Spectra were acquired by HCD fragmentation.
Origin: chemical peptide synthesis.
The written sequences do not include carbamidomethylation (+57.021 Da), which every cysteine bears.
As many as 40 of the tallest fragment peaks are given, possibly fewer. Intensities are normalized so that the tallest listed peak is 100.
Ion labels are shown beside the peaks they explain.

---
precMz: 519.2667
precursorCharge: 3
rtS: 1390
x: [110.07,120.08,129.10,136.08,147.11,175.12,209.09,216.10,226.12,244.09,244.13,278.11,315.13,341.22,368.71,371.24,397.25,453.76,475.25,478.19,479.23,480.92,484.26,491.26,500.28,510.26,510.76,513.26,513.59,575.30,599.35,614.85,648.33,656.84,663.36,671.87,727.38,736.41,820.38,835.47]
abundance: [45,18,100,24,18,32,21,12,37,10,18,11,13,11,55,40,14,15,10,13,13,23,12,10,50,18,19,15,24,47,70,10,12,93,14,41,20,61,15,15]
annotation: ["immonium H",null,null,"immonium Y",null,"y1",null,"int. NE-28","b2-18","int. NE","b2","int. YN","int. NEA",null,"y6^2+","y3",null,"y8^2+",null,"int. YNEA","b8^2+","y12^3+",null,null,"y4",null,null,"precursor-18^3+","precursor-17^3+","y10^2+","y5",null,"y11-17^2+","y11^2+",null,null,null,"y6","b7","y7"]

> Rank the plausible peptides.
DKYNEAVHVEPVR [99%]